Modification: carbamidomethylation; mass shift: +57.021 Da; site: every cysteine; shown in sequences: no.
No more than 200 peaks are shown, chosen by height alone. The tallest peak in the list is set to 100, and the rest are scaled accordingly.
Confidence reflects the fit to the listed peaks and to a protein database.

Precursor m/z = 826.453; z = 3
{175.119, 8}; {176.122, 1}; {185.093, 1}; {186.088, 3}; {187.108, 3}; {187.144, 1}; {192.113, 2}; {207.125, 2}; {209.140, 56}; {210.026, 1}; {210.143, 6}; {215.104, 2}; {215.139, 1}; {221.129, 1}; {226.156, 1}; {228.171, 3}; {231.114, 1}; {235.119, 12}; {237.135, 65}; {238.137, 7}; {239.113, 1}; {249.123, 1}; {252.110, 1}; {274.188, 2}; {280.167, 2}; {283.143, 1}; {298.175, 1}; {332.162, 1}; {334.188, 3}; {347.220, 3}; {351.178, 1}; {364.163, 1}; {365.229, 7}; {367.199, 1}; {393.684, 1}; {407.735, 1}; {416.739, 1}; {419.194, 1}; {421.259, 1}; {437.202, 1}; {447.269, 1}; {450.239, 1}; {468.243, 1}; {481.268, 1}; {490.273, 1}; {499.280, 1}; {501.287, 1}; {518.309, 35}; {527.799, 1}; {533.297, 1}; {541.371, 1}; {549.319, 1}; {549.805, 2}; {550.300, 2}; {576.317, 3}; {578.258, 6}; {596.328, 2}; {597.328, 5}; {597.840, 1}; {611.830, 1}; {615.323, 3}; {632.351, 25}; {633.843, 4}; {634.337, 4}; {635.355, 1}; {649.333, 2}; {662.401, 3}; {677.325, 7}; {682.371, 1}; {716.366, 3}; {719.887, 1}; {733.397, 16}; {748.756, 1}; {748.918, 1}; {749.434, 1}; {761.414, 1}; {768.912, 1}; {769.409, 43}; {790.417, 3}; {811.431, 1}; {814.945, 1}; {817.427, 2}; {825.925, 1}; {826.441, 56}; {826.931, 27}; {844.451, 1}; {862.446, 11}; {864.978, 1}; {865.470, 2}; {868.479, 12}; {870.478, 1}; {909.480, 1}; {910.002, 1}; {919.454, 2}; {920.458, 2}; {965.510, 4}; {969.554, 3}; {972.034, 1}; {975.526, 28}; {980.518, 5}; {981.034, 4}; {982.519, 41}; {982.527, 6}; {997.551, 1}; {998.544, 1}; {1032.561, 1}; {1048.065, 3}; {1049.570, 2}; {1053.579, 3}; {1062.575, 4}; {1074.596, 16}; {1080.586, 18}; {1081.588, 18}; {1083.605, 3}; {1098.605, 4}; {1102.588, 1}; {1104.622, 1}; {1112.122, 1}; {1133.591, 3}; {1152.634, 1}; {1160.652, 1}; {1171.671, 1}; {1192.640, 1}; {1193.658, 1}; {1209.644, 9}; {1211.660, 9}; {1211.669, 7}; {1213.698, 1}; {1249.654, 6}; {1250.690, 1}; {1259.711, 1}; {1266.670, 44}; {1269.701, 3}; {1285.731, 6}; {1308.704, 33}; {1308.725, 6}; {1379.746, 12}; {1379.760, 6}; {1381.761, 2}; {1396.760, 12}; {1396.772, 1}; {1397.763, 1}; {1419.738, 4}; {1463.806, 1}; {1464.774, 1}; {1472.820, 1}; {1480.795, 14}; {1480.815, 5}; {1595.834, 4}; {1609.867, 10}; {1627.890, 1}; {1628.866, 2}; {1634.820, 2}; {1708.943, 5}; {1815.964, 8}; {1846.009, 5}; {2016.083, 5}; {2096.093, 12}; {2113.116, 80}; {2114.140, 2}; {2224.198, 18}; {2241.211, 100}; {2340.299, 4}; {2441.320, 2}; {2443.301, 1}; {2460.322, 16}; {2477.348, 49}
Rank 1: HVKPSISTFTLGQVNVHNPFVR
Conf.: 99%
Modifications: none
Elemental formula: C113H177N33O30
Calculated monoisotopic mass: 2476.3339 Da
Bonds covered: 21 of 21
Source protein: Vitellogenin (NEMVEDRAFT_v1g205229, A7S177)
Protein's organism: Nematostella vectensis
Interpreted peaks: 2241.211 is y20, 2113.116 is y19, 237.135 is b2, 209.140 is a2, 2477.348 is precursor, 1266.670 is y11, 769.409 is y6, 982.519 is y8, 518.309 is y4, 632.351 is y5, 2224.198 is y20-NH3, 1081.588 is y9, 1080.586 is b10-H2O, 1480.795 is y13, 1379.746 is b13-NH3, 1396.760 is b13, 868.479 is y7, 2096.093 is y19-NH3, 1609.867 is b15, 1209.644 is y10, 175.119 is y1, 1815.964 is y16, 238.137 is b2 isotope, 1211.669 is b11, 365.229 is b3, 1379.760 is y12, 1249.654 is y11-NH3, 210.143 is a2 isotope, 1708.943 is b16, 2016.083 is y18, 980.518 is b18++, 1846.009 is b17, 597.328 is b11-H2O++, 633.843 is y11++, 1098.605 is b10, 2340.299 is y21, 965.510 is y8-NH3, 615.323 is y5-NH3, 228.171 is int(VK), 1048.065 is y19-H2O++, 662.401 is b6, 347.220 is b3-H2O, 969.554 is a9, 186.088 is int(GQ), 280.167 is int(PSI-H2O), 549.805 is b10++, 274.188 is y2, 1250.690 is b12-H2O, 252.110 is int(HN), 185.093 is int(PS), 597.840 is b11-NH3++, 499.280 is b9++, 226.156 is int(KP), 1397.763 is b13 isotope, 1627.890 is y14, 1193.658 is b11-H2O, 1112.122 is y20-H2O++, 1102.588 is b20++, 549.319 is b5, 298.175 is int(PSI), 421.259 is y3, 437.202 is int(STFT), 997.551 is b9, 187.144 is int(TL-CO), 490.273 is b9-H2O++, 249.123 is int(TF), 215.139 is int(TL), 749.434 is b7, 221.129 is int(TF-CO), 1192.640 is y10-NH3, 864.978 is y15++, 231.114 is int(TF-H2O), 351.178 is int(NVH), 501.287 is y4-NH3, 416.739 is b8-H2O++, 176.122 is y1 isotope

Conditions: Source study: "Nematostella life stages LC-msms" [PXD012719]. Sample source (organism): Nematostella vectensis. Proteins were subjected to digestion with trypsin. The instrument in this experiment was Q Exactive. The peak lists were processed by MaxQuant, which moves fragments of known charge to their 1+ m/z.